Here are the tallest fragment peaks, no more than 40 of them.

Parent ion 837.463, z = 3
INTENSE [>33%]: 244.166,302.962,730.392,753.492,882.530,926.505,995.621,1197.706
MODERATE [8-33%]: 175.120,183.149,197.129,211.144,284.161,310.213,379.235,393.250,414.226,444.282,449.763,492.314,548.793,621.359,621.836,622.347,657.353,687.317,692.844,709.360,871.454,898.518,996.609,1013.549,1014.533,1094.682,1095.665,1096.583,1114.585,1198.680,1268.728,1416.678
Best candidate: LSREIMPVSTQACVIEPIVSIPK (99%)
Formula: C111H192N28O33S2; Explained intensity: 73%; Observed mass: 2509.367 Da
Ion assignments: 244.166 is y2 | 444.282 is y4 | 753.492 is y7 | 882.530 is y8 | 995.621 is y9 | 1094.682 is y10 | 1197.706 is y11 | 1268.728 is y12 | 730.392 is b6 | 414.226 is b7++ | 926.505 is b8 | 1013.549 is b9 | 1114.585 is b10 | 621.836 is b11++ | 657.353 is b12++ | 1416.678 is b13 | 1096.583 is b10-H2O | 548.793 is b10-H2O++ | 898.518 is a8 | 183.149 is int(PI-CO) | 197.129 is int(PV) | 211.144 is int(PI) | 284.161 is int(PVS) | 310.213 is int(PIV)

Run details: Sample: Homo sapiens. Sample details: strain: HEK293; material: cells; extract: FLAG immunoprecipitation. enzyme=trypsin. The peptide ions were fragmented by HCD; the mass spectrometer was Q Exactive HF.